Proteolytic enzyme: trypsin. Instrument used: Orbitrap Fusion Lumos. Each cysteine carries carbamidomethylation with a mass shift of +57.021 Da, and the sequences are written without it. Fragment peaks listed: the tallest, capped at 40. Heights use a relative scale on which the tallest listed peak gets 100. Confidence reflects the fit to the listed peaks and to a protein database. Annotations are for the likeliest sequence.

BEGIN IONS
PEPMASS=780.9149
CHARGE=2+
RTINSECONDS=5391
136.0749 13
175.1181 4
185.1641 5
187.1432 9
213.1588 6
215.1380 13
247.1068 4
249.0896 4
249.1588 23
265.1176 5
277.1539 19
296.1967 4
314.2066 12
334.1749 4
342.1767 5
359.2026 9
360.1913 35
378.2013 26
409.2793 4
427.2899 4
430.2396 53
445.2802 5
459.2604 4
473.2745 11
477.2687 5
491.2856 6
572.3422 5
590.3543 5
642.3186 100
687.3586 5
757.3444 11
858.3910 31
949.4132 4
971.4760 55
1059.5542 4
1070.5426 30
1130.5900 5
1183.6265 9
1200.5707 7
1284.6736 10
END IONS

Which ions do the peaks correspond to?
175.1181 -> y1+ +R; 359.2026 -> y3+ +PS; 430.2396 -> y4+ +A; 642.3186 -> y6+ +PD; 757.3444 -> y7+ +D; 858.3910 -> y8+ +T; 971.4760 -> y9+ +L; 1070.5426 -> y10+ +V; 1183.6265 -> y11+ +L; 1284.6736 -> y12+ +T; 277.1539 -> b2+ +LY; 378.2013 -> b3+ +T; 491.2856 -> b4+ +L; 590.3543 -> b5+ +V; 342.1767 -> y3-NH3+; 360.1913 -> b3-H2O+; 473.2745 -> b4-H2O+; 572.3422 -> b5-H2O+; 249.1588 -> a2+; 185.1641 -> internal LV-CO; 187.1432 -> internal TL-CO; 213.1588 -> internal LV; 215.1380 -> internal TL; 247.1068 -> internal YT-H2O; 265.1176 -> internal YT; 296.1967 -> internal TLV-H2O; 314.2066 -> internal TLV; 427.2899 -> internal TLVL; 477.2687 -> internal YTLV; 136.0749 -> Imm-Y

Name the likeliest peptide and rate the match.
LYTLVLTDPDAPSR [0.99]